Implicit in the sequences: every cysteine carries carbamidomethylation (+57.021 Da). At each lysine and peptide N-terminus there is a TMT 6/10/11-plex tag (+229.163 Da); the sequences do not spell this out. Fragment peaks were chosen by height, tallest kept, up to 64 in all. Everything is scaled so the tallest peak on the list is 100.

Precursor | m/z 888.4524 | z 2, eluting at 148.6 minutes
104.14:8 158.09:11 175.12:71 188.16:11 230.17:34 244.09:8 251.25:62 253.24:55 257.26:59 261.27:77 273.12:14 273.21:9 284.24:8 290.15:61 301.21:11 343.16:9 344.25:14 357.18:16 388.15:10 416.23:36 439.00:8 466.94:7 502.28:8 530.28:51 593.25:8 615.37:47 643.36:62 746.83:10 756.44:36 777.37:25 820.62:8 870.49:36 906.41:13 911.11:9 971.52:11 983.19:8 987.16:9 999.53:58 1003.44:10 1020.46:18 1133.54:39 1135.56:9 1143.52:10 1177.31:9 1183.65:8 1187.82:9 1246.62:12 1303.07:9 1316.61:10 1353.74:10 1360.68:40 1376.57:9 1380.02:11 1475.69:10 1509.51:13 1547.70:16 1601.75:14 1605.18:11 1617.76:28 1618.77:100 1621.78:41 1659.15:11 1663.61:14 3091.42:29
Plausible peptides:
#1 ADNIINEIASTDDR, secure
Mods: only the fixed ones
Matched intensity: 52%
Bond coverage: 10 of 13
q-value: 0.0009
Source protein: Uncharacterized protein (MGAL_10B079475, A0A8B6GZT6)
Protein positions: 307-320
Stretches of unproven order: I8-A9, S10-D12
Assignments:
| m/z | ion |
|---|---|
| 175.12 | y_1 |
| 643.36 | b_4 |
| 290.15 | y_2 |
| 999.53 | b_7 |
| 530.28 | b_3 |
| 615.37 | a_4 |
| 1360.68 | y_12 |
| 1133.54 | y_10 |
| 870.49 | b_6 |
| 416.23 | b_2 |
| 756.44 | b_5 |
| 230.17 | whole tag |
| 777.37 | y_7 |
| 1020.46 | y_9 |
| 357.18 | int(INE) |
| 273.12 | y_2-NH3 |
| 906.41 | y_8 |
| 1246.62 | y_11 |
| 158.09 | y_1-NH3 |
| 301.21 | b_1 |
| 1475.69 | y_13 |
| 1003.44 | y_9-NH3 |
| 388.15 | y_3-NH3 |
| 1353.74 | b_11-H2O |
| 273.21 | a_1 |
| 343.16 | int(DNI) |
| 502.28 | a_3 |
| 244.09 | int(NE) |
| 1183.65 | b_9 |
| 593.25 | y_5 |

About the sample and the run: Origin (species): Mytilus galloprovincialis. Conditions of this sample: run type: fraction series; material: gills; mixed conditions: control, solvent control (acetone) and TDCPP 10 µg/L at 7 and 28 days; extract: high pH reversed-phase peptide fraction; fraction: fraction 1. Peptides were generated by digestion with trypsin. Measured on LTQ Orbitrap Elite.